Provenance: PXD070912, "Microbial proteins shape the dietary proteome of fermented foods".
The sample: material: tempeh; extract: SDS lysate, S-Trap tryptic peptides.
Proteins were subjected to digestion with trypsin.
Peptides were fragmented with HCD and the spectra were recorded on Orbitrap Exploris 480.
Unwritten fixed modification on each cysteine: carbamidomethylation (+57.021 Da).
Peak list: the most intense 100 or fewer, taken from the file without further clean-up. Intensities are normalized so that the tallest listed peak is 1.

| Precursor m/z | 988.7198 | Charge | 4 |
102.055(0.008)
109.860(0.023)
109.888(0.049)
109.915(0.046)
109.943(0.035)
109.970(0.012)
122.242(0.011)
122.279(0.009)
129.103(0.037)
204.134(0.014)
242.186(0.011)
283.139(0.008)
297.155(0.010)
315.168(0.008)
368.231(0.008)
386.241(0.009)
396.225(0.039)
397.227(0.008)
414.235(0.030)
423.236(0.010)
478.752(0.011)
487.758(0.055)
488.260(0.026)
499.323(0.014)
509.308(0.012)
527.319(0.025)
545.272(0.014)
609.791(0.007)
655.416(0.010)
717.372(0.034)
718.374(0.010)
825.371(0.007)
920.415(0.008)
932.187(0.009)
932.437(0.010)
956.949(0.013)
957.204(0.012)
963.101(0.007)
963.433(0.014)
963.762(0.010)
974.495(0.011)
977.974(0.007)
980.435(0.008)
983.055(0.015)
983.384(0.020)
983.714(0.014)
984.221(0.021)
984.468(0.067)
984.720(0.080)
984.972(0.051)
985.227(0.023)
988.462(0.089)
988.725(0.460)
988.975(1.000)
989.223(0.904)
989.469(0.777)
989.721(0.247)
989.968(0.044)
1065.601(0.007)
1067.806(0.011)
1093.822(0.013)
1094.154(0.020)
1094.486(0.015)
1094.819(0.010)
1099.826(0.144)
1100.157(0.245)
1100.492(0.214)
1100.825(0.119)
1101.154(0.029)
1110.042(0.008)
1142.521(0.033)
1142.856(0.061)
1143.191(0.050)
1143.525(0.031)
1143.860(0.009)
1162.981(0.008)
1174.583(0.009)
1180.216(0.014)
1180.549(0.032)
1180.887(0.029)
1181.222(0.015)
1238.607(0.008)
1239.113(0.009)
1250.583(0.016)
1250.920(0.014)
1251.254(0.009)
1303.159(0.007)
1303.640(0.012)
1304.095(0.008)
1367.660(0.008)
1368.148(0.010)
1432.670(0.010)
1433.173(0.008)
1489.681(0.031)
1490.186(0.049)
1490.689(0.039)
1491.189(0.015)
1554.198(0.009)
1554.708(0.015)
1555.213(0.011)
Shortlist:
- GGLSVIKPPTDEQQQRPQEEEEEEEDEKPQCKGK	99%
Modified residues: only the fixed ones
Formula: C163H263N47O65S
Precursor neutral mass: 3950.850 Da
Order not shown by the fragments: G1-S4, P8-D11, E12-E22, P29-K32, G33-K34
Ion assignments: [(102.055, "E immonium"), (129.103, "y1-H2O"), (204.134, "y2"), (242.186, "internal-IK"), (297.155, "b4-H2O"), (315.168, "b4"), (368.231, "b8-NH3++"), (386.241, "a5"), (396.225, "b5-H2O"), (397.227, "b5-H2O iso1"), (414.235, "b5"), (423.236, "y7++"), (478.752, "y8-H2O++"), (487.758, "y8++"), (488.260, "y8++ iso1"), (499.323, "a6"), (509.308, "b6-H2O"), (527.319, "b6"), (545.272, "y9++"), (609.791, "y10++"), (655.416, "b7"), (717.372, "y6"), (718.374, "y6 iso1"), (963.101, "y23+++"), (963.433, "y23+++ iso1"), (963.762, "y23+++ iso2"), (974.495, "y8"), (984.221, "p-H2O++++"), (984.468, "p-NH3++++"), (984.720, "p-NH3++++ iso1"), (984.972, "p-NH3++++ iso2"), (985.227, "p-NH3++++ iso3"), (988.725, "p++++"), (988.975, "p++++ iso1"), (989.223, "p++++ iso2"), (989.469, "p++++ iso3"), (1065.601, "b11"), (1099.826, "y27+++"), (1100.157, "y27+++ iso1"), (1100.492, "y27+++ iso2"), (1100.825, "y27+++ iso3"), (1142.521, "y28+++"), (1142.856, "y28+++ iso1"), (1143.191, "y28+++ iso2"), (1143.525, "y28+++ iso3"), (1180.216, "y29+++"), (1180.549, "y29+++ iso1"), (1180.887, "y29+++ iso2"), (1181.222, "y29+++ iso3"), (1238.607, "b22++"), (1239.113, "b22++ iso1"), (1367.660, "b24++"), (1489.681, "b26++"), (1490.186, "b26++ iso1"), (1490.689, "b26++ iso2"), (1491.189, "b26++ iso3"), (1554.198, "b27++"), (1554.708, "b27++ iso1"), (1555.213, "b27++ iso2")]